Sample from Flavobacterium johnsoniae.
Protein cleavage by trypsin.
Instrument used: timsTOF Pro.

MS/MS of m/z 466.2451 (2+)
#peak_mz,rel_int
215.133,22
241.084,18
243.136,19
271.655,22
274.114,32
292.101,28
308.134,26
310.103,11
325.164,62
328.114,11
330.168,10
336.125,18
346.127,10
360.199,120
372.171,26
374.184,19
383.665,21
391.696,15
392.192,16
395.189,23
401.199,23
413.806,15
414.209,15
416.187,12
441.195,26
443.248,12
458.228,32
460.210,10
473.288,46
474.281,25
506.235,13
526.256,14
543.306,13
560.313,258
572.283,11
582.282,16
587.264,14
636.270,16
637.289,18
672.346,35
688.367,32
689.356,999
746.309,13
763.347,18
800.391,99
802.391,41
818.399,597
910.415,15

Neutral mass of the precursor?
930.476 Da; that is (m/z − 1.00728) times 2.

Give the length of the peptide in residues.
Residues: 8.

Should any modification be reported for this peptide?
Modified: yes (deamidation on Q3).

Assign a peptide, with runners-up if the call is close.
IEQ[Deamidated]SLQGR (very high, 99%)

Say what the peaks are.
243.136 (b(2)+), 271.655 (y(5)-H2O++), 360.199 (y(3)+), 372.171 (b(3)+), 441.195 (b(4)-H2O+), 473.288 (y(4)+), 560.313 (y(5)+), 572.283 (b(5)+), 689.356 (y(6)+), 800.391 (y(7)-H2O+), 818.399 (y(7)+)

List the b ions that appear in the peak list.
b2, b3 and b5.

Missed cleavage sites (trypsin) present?
None were missed.

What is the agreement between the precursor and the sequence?
Compared with the calculated m/z (466.2458), the error amounts to -1.5 ppm.